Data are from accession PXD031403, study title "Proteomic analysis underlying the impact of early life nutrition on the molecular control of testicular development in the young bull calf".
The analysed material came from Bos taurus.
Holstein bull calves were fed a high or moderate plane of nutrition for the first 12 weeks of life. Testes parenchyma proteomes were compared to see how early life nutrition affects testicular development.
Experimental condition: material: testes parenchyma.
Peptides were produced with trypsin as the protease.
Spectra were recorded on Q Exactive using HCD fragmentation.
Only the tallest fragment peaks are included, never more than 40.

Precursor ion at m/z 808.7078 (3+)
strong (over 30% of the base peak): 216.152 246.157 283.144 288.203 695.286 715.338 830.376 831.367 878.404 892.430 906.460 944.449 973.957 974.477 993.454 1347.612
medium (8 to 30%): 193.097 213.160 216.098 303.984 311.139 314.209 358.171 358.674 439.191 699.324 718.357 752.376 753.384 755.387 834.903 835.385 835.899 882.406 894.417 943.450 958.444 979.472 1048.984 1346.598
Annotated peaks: y8 at 906.46, y13^2+ at 755.39, y17^2+ at 993.45, b2 at 311.14, b3 at 439.19, y18-NH3^2+ at 1048.98, a2 at 283.14
Rank 1: FYQAEM(ox)EELDFVSATEQSRK [60%]